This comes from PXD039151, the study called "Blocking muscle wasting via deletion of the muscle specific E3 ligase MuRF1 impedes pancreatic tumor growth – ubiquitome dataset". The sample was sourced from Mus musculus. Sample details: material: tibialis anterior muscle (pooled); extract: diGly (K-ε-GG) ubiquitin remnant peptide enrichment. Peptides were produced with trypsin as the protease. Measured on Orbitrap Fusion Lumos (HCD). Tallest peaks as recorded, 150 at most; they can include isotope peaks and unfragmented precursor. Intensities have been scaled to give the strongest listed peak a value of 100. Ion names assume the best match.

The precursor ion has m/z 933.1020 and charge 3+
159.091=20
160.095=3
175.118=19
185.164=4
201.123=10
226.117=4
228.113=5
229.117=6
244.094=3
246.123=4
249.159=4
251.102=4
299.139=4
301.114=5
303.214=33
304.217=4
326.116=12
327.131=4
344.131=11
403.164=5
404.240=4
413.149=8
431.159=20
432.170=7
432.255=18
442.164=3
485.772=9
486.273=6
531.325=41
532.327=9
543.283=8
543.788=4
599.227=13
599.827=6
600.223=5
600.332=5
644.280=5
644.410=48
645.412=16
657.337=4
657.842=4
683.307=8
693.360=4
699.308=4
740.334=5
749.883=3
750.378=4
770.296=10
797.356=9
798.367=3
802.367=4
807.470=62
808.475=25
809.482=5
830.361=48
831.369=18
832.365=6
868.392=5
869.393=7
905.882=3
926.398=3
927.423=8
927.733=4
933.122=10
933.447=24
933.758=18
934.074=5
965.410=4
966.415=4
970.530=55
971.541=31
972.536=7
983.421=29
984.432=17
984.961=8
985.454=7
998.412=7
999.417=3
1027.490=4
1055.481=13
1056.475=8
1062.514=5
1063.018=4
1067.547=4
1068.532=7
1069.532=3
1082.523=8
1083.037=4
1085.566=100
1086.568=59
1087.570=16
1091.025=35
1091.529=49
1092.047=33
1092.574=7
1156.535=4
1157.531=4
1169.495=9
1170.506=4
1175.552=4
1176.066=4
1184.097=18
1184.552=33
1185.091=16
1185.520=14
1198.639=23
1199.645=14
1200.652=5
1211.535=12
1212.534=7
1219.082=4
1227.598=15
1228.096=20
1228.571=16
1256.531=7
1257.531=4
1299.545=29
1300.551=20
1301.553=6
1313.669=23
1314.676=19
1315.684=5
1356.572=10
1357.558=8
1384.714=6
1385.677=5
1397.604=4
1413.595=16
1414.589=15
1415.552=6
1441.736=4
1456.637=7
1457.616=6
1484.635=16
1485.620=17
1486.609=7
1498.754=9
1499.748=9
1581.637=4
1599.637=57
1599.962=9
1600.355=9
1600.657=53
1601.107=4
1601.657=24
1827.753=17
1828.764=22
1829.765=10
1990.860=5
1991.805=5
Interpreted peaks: 175.118 (y1), 303.214 (y2), 432.255 (y3), 531.325 (y4), 644.410 (y5), 807.470 (y6), 404.240 (y6++), 970.530 (y7), 485.772 (y7++), 1085.566 (y8), 543.283 (y8++), 1198.639 (y9), 599.827 (y9++), 1313.669 (y10), 657.337 (y10++), 1384.714 (y11), 1441.736 (y12), 1498.754 (y13), 749.883 (y13++), 1062.514 (y18++), 1091.025 (y19++), 1227.598 (y21++), 344.131 (b3), 431.159 (b4), 830.361 (b7), 927.423 (b8), 1055.481 (b9), 1299.545 (b11), 1356.572 (b12), 1413.595 (b13), 1484.635 (b14), 1599.637 (b15), 1827.753 (b17), 1990.860 (b18), 1067.547 (y8-H2O), 1068.532 (y8-NH3), 1082.523 (y19-NH3++), 1175.552 (y20-NH3++), 1219.082 (y21-NH3++), 326.116 (b3-H2O), 413.149 (b4-H2O), 599.227 (b5-H2O), 1581.637 (b15-H2O), 905.882 (b17-NH3++), 403.164 (a4), 802.367 (a7), 1456.637 (a14), 201.123 (SL internal), 226.117 (PQ internal), 229.117 (DI internal), 244.094 (GAD internal), 301.114 (DGGA internal), 442.164 (DYY internal), 159.091 (imm W), 160.095 (imm W M+1), 304.217 (y2 M+1), 486.273 (y7++ M+1), 532.327 (y4 M+1), 543.788 (y8++ M+1), 600.332 (y9++ M+1), 645.412 (y5 M+1), 657.842 (y10++ M+1), 750.378 (y13++ M+1), 808.475 (y6 M+1), 809.482 (y6 M+2), 831.369 (b7 M+1), 832.365 (b7 M+2), 971.541 (y7 M+1), 1056.475 (b9 M+1), 1063.018 (y18++ M+1), 1069.532 (y8-NH3 M+1), 1086.568 (y8 M+1), 1087.570 (y8 M+2), 1091.529 (y19++ M+1), 1199.645 (y9 M+1), 1200.652 (y9 M+2), 1228.096 (y21++ M+1), 1300.551 (b11 M+1), 1301.553 (b11 M+2), 1314.676 (y10 M+1), 1315.684 (y10 M+2), 1414.589 (b13 M+1), 1499.748 (y13 M+1), 1828.764 (b17 M+1), 1829.765 (b17 M+2)
Peptide call: C(pyrocam)SLSWGRPQEDGGADIDYYIVEKR (70%)
Precursor neutral mass: 2796.284 Da